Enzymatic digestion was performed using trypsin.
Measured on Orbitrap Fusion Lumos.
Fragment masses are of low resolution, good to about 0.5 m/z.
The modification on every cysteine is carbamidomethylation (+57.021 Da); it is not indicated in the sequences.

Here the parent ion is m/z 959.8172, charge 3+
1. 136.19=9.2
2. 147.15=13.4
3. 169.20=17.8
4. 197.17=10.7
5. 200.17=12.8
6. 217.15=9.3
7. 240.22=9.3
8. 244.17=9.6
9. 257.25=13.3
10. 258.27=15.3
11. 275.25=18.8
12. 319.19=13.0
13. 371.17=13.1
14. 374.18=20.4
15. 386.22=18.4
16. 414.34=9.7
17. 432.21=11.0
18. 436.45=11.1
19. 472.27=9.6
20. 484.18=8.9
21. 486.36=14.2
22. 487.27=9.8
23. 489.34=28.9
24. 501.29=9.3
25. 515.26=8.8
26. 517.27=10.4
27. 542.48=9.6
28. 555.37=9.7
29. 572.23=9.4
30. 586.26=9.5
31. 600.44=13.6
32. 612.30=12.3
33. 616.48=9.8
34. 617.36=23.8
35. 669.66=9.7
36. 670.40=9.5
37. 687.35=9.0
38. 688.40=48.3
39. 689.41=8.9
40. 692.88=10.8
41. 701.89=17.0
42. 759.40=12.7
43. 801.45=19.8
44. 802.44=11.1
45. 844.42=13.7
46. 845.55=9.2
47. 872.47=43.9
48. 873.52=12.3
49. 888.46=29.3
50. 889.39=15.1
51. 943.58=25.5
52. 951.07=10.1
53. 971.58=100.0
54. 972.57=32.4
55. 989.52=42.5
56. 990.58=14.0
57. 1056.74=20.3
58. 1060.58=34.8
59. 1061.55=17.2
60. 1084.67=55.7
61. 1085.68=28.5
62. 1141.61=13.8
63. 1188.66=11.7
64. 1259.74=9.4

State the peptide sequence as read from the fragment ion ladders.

The precursor's neutral mass is 2876.430 Da, given m/z 959.8172 and charge 3+.

y series read C-terminus first; origin at water plus a proton (19.018):
y1 147.15: +128.13 = K/Q
y2 275.25: +128.10 = K/Q
y3 374.18: +98.93 = V
y4 489.34: +115.16 = D
y5 617.36: +128.02 = K/Q
y6 688.40: +71.04 = A
y7 801.45: +113.05 = L/I
y8 888.46: +87.01 = S
y9 989.52: +101.06 = T
y10 1060.58: +71.06 = A
y11 1188.66: +128.08 = K/Q
y12 1259.74: +71.08 = A
MH+ minus the last y ion: 1617.70 = a gap of unknown composition

For the b series, read from the N-terminus and start from a proton (1.007):
b 386.22: +385.21 = a gap of unknown composition
b 612.30: +226.08 = a gap that may be E + P, or L/I + L/I (this step gives no order)
b 759.40: +147.10 = F
b 872.47: +113.07 = L/I
b 971.58: +99.11 = V
b 1084.67: +113.09 = L/I
b 1141.61: +56.94 = G

Joining the ladders at b 1141.61 and y 1259.74: 477.09 = a gap of unknown composition

Partial sequence: <gap 385.21><gap 226.08>FLVLG<gap 477.09>A(K/Q)ATSLA(K/Q)DV(K/Q)(K/Q). Each L may be isoleucine.

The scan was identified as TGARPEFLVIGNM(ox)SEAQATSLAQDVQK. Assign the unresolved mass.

385.21 Da is TGAR, whose residues add up to 385.207.
226.08 Da is PE, whose residues add up to 226.095.
477.09 Da is NM(ox)SE, whose residues add up to 477.153.
Calculated mass 2876.434 Da; observed 2876.430 Da.

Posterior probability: 99%
Peak identities:
147.15 y(1)
275.25 y(2)
374.18 y(3)
489.34 y(4)
617.36 y(5)
688.40 y(6)
801.45 y(7)
888.46 y(8)
989.52 y(9)
1060.58 y(10)
1188.66 y(11)
1259.74 y(12)
386.22 b(4)
612.30 b(6)
759.40 b(7)
872.47 b(8)
971.58 b(9)
486.36 b(9)++
1084.67 b(10)
1141.61 b(11)
701.89 b(13)++
472.27 y(4)-NH3
670.40 y(6)-H2O
692.88 b(13)-H2O++
943.58 a(9)
689.41 y(6) M+1
802.44 y(7) M+1
873.52 b(8) M+1
889.39 y(8) M+1
972.57 b(9) M+1
990.58 y(9) M+1
1061.55 y(10) M+1
1085.68 b(10) M+1